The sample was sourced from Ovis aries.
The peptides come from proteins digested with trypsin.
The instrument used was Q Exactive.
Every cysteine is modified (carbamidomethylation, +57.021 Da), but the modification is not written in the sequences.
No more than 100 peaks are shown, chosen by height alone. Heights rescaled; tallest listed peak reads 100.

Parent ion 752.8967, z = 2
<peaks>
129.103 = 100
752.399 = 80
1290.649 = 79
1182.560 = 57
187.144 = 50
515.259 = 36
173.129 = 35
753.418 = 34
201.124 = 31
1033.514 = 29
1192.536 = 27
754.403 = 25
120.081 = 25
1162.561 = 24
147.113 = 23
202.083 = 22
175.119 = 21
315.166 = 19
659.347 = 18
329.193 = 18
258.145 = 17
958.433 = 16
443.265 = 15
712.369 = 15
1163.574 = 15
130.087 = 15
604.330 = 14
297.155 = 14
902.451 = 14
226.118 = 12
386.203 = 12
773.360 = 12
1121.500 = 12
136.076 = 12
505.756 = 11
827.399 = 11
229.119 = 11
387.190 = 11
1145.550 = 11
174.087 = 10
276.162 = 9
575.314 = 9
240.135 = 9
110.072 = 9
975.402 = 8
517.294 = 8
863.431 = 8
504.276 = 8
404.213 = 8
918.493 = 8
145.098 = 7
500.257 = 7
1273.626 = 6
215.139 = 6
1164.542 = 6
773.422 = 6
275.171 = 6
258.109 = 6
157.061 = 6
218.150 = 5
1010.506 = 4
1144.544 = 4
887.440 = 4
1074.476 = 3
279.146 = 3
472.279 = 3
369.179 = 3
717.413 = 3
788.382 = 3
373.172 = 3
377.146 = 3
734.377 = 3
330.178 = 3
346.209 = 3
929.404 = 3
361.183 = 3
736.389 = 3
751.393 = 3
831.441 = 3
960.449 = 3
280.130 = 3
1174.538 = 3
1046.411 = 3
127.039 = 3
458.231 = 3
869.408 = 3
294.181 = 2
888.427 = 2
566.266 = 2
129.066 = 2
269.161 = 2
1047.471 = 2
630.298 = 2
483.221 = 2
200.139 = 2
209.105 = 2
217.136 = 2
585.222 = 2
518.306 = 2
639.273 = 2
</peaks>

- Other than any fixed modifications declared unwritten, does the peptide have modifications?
  No.

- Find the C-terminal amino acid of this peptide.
  Lysine, symbol K.

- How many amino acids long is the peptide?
  It contains 13 residues.

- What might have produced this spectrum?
  1) TIKEDSNLSLQEK, probability 0.99

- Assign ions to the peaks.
  129.10  y1-H2O
130.09  y1-NH3
147.11  y1
187.14  a2
215.14  b2
258.15  y2-H2O
373.17  KED internal
386.20  y3-H2O
387.19  y3-NH3
404.21  y3
472.28  b4
517.29  y4
604.33  y5
717.41  y6
788.38  b7
918.49  y8
1033.51  y9
1144.54  y10-H2O
1145.55  y10-NH3
1162.56  y10
1163.57  y10 isotope
1273.63  y11-NH3
1290.65  y11
Probably mixed in: NSIAYMDHASGNVK [z=2] - b2 202.08, b3 315.17, y5 504.28, y6 575.31, y7 712.37, y8 827.40, y10 1121.50, y11 1192.54